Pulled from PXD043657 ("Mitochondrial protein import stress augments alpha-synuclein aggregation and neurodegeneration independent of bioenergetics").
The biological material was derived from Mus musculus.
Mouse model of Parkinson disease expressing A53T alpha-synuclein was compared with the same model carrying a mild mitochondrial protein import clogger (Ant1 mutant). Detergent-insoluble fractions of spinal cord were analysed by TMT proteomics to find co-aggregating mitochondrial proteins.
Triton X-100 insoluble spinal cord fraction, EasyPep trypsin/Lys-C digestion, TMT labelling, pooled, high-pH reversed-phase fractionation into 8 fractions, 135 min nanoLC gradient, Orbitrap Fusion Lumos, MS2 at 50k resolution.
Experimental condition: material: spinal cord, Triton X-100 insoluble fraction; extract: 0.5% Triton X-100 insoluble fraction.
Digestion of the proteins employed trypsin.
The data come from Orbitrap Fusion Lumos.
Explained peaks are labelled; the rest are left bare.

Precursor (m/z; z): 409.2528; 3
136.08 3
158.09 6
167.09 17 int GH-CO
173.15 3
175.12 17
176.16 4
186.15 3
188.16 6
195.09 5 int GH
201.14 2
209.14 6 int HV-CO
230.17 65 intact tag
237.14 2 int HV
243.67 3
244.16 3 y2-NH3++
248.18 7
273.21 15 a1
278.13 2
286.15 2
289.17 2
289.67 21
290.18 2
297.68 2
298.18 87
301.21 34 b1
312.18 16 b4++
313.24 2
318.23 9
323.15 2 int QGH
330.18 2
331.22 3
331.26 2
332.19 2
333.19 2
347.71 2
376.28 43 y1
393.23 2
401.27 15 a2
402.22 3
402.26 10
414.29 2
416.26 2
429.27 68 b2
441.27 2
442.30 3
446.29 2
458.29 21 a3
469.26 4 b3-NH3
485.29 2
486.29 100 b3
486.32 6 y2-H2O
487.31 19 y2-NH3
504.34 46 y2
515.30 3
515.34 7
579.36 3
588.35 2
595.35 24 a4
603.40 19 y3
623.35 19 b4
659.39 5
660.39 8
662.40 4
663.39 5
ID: [TMT6plex]-AQGHVQK[TMT6plex] - 99%
Molecular formula: C48[13C]8H94N14[15N]2O14
Intensity explained: 68%
Backbone bonds with an ion: 6 of 6
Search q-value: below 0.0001
From protein: NADH dehydrogenase (Ubiquinone) flavoprotein 3 (Ndufv3, Q91WP8)
Protein's organism: Mus musculus
Order taken from the database: none